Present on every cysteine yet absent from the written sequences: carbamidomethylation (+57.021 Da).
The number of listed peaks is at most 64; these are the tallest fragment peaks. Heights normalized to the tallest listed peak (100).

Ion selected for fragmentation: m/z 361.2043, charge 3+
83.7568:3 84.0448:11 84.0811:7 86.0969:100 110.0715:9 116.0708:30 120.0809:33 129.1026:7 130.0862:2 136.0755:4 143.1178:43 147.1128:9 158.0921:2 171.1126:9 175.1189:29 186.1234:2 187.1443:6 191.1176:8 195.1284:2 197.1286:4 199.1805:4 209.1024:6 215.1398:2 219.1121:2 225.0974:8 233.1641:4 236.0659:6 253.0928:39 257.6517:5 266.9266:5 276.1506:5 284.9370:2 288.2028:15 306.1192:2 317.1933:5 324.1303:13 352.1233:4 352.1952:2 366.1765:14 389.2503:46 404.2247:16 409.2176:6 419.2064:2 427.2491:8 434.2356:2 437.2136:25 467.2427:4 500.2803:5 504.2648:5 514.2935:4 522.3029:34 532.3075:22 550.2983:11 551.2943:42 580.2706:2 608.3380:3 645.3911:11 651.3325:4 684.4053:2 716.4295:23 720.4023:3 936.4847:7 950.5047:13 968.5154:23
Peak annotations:
m/z 86.0969: Imm-L/I
m/z 110.0715: Imm-H
m/z 158.0921: y1-17
m/z 175.1189: y1
m/z 186.1234: y3-18^2+
m/z 187.1443: internal-TI-28
m/z 195.1284: y3^2+
m/z 197.1286: internal-TI-18
m/z 209.1024: internal-HA
m/z 215.1398: internal-TI
m/z 219.1121: b4^2+
m/z 225.0974: internal-DH-28
m/z 253.0928: internal-DH
m/z 257.6517: y4-18^2+
m/z 288.2028: y2
m/z 324.1303: internal-DHA
m/z 366.1765: b3
m/z 389.2503: y3
m/z 409.2176: a4
m/z 419.2064: b4-18
m/z 427.2491: y7^2+
m/z 437.2136: b4
m/z 514.2935: y4-18
m/z 522.3029: a5
m/z 532.3075: y4
m/z 550.2983: b5
m/z 645.3911: y5
m/z 716.4295: y6
m/z 950.5047: y8-18
m/z 968.5154: y8
Putative IDs:
1) IDHALE[+14.0157]TIR - high
PTMs: methylation on E6 | Elemental formula: C47H80N14O15 | Theoretical neutral mass: 1080.5928 Da | Share of listed intensity explained: 62% | Bonds covered: 8 of 8 | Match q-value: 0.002 | Order taken from the database: none

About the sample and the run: Source species: Arabidopsis thaliana. Sample details: strain: Col-0; material: root; treatment: biotin 150 µM, 1 h; extract: streptavidin pull-down of biotinylated proteins. Proteins were digested with trypsin. MS instrument: Q Exactive HF. Processing: isotope clusters collapsed and converted to charge 1; other peaks left as measured.